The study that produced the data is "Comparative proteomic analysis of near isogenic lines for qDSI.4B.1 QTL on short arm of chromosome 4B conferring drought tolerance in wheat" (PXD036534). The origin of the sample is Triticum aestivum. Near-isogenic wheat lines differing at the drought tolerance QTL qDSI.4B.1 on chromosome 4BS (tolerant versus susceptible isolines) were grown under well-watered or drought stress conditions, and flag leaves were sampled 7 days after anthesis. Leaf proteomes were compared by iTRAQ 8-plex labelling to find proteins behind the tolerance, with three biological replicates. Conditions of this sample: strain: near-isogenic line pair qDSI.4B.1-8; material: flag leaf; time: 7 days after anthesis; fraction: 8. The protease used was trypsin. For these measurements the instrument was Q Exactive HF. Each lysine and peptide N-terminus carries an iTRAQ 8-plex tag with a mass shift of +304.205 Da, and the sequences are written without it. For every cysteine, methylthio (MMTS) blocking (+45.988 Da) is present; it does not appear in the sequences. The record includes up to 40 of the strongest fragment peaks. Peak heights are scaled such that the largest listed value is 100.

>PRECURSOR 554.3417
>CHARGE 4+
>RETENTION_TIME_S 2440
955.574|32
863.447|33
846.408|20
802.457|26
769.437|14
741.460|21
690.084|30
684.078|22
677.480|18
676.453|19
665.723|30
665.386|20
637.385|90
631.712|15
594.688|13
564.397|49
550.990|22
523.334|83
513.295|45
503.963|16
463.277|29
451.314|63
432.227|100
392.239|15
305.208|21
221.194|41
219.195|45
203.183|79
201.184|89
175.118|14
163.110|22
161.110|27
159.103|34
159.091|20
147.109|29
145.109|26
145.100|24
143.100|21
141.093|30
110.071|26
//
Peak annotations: b5++ 432.227, y1 451.314, y2 564.397, b8+++ 513.295, b5 863.447, b2 463.277, b9+++ 550.990, intact tag 305.208, y6++ 676.453, y3 677.480, b1 392.239, b8++ 769.437
Match: SAREDIKEILK (very strong)
Modified residues: only the fixed ones
Elemental formula: C77[13C]21H172N25[15N]3O28
Share of listed intensity explained: 31%
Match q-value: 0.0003
Order not fixed by the main ion series: R3-D5, I6-E8